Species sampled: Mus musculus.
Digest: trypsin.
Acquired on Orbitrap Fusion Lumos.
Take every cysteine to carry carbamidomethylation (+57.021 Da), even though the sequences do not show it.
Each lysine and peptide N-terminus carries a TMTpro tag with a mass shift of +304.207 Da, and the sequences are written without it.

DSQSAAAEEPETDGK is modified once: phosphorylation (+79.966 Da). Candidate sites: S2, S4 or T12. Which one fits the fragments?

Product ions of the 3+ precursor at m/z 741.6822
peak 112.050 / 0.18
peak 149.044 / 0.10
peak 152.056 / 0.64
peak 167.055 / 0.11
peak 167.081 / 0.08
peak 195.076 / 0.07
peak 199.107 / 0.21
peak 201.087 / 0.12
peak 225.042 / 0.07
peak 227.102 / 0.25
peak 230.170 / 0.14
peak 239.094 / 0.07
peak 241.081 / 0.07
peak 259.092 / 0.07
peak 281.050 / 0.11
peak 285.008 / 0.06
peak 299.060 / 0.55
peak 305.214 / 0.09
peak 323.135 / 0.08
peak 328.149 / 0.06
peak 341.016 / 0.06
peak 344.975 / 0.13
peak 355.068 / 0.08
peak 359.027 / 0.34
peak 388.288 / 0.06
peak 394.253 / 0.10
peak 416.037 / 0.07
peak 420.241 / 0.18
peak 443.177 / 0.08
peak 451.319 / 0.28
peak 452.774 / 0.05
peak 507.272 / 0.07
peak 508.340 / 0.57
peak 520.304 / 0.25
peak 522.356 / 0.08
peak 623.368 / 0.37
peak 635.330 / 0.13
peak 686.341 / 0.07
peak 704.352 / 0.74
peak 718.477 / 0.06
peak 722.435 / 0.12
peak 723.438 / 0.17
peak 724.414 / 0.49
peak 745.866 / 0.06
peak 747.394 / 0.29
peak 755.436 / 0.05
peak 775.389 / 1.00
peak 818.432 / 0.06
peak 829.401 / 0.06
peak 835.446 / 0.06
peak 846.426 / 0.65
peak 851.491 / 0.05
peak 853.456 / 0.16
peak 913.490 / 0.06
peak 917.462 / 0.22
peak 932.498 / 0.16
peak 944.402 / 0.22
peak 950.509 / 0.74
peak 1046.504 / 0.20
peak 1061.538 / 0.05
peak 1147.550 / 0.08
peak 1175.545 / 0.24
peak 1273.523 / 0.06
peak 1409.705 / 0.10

The peptide is DSQS[+79.9663]AAAEEPETDGK; the site is S4. The modification must be on S4, not on S2, to fit b2 at 507.272 and b3 at 635.330. Supporting ion data: y4 at 724.414, b6 at 944.402 and y6 at 950.509. Fit: S4, not T12.

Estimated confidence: very strong
Fragment matches: 451.319 is y1, 508.340 is y2, 623.368 is y3, 724.414 is y4, 853.456 is y5, 950.509 is y6, 420.241 is b1, 507.272 is b2, 635.330 is b3, 944.402 is b6, 1273.523 is b9, 835.446 is y5-18, 932.498 is y6-18, 1061.538 is y7-18, 745.866 is y12-98^2, 704.352 is b4-98, 775.389 is b5-98, 846.426 is b6-98, 917.462 is b7-98, 1046.504 is b8-98, 1175.545 is b9-98, 199.107 is internal EP-28, 201.087 is internal AE, 227.102 is internal EP, 241.081 is internal EE-18, 259.092 is internal EE, 328.149 is internal PET, 443.177 is internal PETD, 305.214 is intact tag